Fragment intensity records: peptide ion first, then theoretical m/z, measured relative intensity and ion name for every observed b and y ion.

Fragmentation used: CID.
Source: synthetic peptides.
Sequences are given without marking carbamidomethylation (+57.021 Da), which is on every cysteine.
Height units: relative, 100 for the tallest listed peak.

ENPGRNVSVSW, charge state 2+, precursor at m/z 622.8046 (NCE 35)
205.10 13 "y(1)"
244.09 6 "b(2)"
292.13 63 "y(2)"
341.15 2 "b(3)"
391.20 5 "y(3)"
398.17 1 "b(4)"
424.22 2 "y(7)++"
427.71 3 "b(8)++"
452.74 3 "y(8)++"
477.24 5 "b(9)++"
478.23 12 "y(4)"
501.26 100 "y(9)++"
520.76 28 "b(10)++"
554.27 5 "b(5)"
558.28 8 "y(10)++"
577.30 8 "y(5)"
668.31 2 "b(6)"
691.34 4 "y(6)"
767.38 23 "b(7)"
847.44 3 "y(7)"
854.41 9 "b(8)"
904.46 2 "y(8)"
953.48 72 "b(9)"
1001.52 31 "y(9)"
1040.51 14 "b(10)"

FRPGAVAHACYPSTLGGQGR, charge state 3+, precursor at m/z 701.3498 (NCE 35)
232.14 2 "y(2)"
304.18 6 "b(2)"
417.22 3 "y(4)"
418.73 23 "b(8)++"
436.73 8 "y(9)++"
454.25 28 "b(9)++"
474.24 16 "y(5)"
518.26 5 "y(10)++"
529.29 1 "b(5)"
534.26 45 "b(10)++"
587.33 9 "y(6)"
615.80 52 "b(11)++"
628.36 7 "b(6)"
633.80 2 "y(12)++"
664.32 6 "b(12)++"
688.37 8 "y(7)"
737.85 2 "y(14)++"
758.36 4 "b(14)++"
775.41 10 "y(8)"
814.90 8 "b(15)++"
836.45 17 "b(8)"
843.41 3 "b(16)++"
872.46 100 "y(9)"
899.94 27 "y(18)++"
907.49 5 "b(9)"
935.95 2 "b(18)++"
977.99 1 "y(19)++"
1035.52 19 "y(10)"
1067.52 2 "b(10)"
1195.55 16 "y(11)"
1230.58 7 "b(11)"
1266.59 9 "y(12)"

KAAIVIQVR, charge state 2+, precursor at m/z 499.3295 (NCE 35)
175.12 4 "y(1)"
200.14 9 "b(2)"
271.18 5 "b(3)"
274.19 4 "y(2)"
298.71 2 "b(6)++"
384.26 27 "b(4)"
399.76 1 "y(7)++"
402.25 14 "y(3)"
412.27 2 "b(8)++"
435.28 4 "y(8)++"
483.33 19 "b(5)"
515.33 50 "y(4)"
596.41 7 "b(6)"
614.40 88 "y(5)"
724.47 4 "b(7)"
727.48 37 "y(6)"
798.52 90 "y(7)"
823.54 5 "b(8)"
869.56 100 "y(8)"

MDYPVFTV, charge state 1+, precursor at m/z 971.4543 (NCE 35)
366.20 3 "y(3)"
410.14 3 "b(3)"
507.19 10 "b(4)"
562.32 75 "y(5)"
606.26 39 "b(5)"
725.39 44 "y(6)"
753.33 100 "b(6)"
854.38 71 "b(7)"

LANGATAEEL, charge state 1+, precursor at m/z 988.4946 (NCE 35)
528.28 4 "b(6)"
562.27 8 "y(5)"
599.31 15 "b(7)"
633.31 2 "y(6)"
690.33 5 "y(7)"
728.36 35 "b(8)"
804.37 37 "y(8)"
857.40 100 "b(9)"
875.41 5 "y(9)"

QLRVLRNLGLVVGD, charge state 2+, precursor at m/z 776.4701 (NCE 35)
290.13 2 "y(3)"
398.25 3 "b(3)"
440.78 4 "b(7)++"
497.32 5 "b(4)"
502.29 1 "y(5)"
525.83 5 "b(9)++"
528.31 2 "y(10)++"
559.31 5 "y(6)"
582.37 10 "b(10)++"
610.40 5 "b(5)"
631.91 22 "b(11)++"
655.90 4 "y(12)++"
672.39 8 "y(7)"
681.44 16 "b(12)++"
709.95 100 "b(13)++"
712.44 6 "y(13)++"
766.50 2 "b(6)"
880.55 2 "b(7)"
942.54 1 "y(9)"
1050.65 2 "b(9)"
1055.62 3 "y(10)"
1154.69 5 "y(11)"

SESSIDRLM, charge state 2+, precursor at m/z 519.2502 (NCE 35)
150.06 6 "y(1)"
217.08 44 "b(2)"
263.14 10 "y(2)"
267.64 2 "y(4)++"
304.11 11 "b(3)"
324.18 1 "y(5)++"
388.18 3 "b(7)++"
391.15 4 "b(4)"
411.21 12 "y(7)++"
419.24 11 "y(3)"
444.72 21 "b(8)++"
475.73 2 "y(8)++"
504.23 14 "b(5)"
534.27 66 "y(4)"
619.26 5 "b(6)"
647.35 25 "y(5)"
734.39 25 "y(6)"
775.36 20 "b(7)"
821.42 100 "y(7)"
888.44 47 "b(8)"